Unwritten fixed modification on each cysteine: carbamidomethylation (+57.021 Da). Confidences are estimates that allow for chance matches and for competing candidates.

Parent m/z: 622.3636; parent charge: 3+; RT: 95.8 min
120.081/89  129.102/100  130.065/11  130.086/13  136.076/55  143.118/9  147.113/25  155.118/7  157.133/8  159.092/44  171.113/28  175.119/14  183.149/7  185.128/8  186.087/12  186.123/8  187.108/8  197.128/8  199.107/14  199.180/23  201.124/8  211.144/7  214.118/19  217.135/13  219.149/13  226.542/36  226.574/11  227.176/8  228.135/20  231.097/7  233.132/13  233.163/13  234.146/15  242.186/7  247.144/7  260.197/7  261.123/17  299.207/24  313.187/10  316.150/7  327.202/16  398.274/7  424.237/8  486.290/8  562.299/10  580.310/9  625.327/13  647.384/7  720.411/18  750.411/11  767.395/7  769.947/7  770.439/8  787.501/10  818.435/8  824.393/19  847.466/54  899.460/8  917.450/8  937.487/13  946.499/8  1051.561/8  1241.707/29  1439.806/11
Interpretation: LGGVVPTPDEILQALKSK
Assignment confidence: 90%
Mods: none; Formula: C84H145N21O26; Calculated monoisotopic mass: 1864.0670 Da; Explained intensity: 32%; From protein: 2-oxoacid:ferredoxin oxidoreductase, alpha subunit (Ferpe_0349, H9UAE7); Protein positions: 333-350; Taxon: Fervidobacterium pennivorans; Precursor neutral mass: 1864.069 Da
Annotation: 129.10 = y_1-H2O; 130.09 = y_1-NH3; 143.12 = a_2; 147.11 = y_1; 171.11 = b_2; 228.14 = b_3; 234.15 = y_2; 299.21 = a_4; 327.20 = b_4; 720.41 = y_13^2; 769.95 = y_14^2; 787.50 = y_7; 818.44 = b_9-H2O; 1241.71 = y_11; 1439.81 = y_13

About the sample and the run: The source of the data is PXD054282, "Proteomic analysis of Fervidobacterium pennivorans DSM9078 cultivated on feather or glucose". Sample: Fervidobacterium pennivorans DSM 9078. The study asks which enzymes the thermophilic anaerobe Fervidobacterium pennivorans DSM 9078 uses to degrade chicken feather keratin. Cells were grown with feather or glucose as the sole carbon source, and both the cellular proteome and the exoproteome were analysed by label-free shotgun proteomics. The sample: strain: DSM 9078; genome: CP003260. The peptides result from digestion with trypsin. The spectra were recorded on Orbitrap Exploris 480.